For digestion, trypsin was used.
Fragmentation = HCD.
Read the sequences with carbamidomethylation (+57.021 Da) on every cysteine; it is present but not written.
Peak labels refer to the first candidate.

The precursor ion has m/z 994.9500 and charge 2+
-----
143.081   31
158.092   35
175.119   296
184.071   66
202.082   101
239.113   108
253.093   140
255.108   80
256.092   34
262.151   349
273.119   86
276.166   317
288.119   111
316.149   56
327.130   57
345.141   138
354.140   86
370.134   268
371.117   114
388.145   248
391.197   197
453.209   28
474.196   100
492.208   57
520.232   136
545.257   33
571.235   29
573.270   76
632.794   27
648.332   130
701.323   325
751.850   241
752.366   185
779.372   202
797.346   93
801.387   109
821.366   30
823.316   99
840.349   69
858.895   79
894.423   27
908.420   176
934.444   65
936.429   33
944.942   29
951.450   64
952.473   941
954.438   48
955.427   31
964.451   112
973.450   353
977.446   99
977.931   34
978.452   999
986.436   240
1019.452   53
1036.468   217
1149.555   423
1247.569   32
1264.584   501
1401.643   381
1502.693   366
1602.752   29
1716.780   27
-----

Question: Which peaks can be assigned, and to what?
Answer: 158.09: y1-NH3, 175.12: y1, 184.07: b2-H2O, 202.08: b2, 239.11: int(TH), 253.09: int(HD), 255.11: b3-H2O, 262.15: y2, 273.12: b3, 288.12: int(TAD), 316.15: int(DVT), 354.14: int(THD), 370.13: b4-H2O, 388.15: b4, 391.20: y3, 453.21: int(DVTH), 520.23: y4, 632.79: y10²⁺, 648.33: y5, 701.32: y11²⁺, 751.85: y12²⁺, 779.37: y6, 801.39: y13²⁺, 840.35: b8, 858.90: y14²⁺, 894.42: y15²⁺, 908.42: y7, 936.43: y16-NH3²⁺, 944.94: y16²⁺, 986.44: precursor-NH3²⁺, 1019.45: y8-NH3, 1036.47: y8, 1149.56: y9, 1247.57: y10-NH3, 1264.58: y10, 1401.64: y11, 1502.69: y12, 1716.78: y14

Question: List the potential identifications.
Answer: {"[Carbamyl]-GTADVTHDLQEMKEESR": "99%"}

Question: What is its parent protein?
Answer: Solute carrier family 2, facilitated glucose transporter member 1 (SLC2A1, P11166), residues 233 to 249.

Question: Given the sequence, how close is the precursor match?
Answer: theoretical_mz=994.9525; error=-2.6 ppm.

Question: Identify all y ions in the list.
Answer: y1, y2, y3, y4, y5, y6, y7, y8, y9, y10, y11, y12, y13, y14, y15 and y16.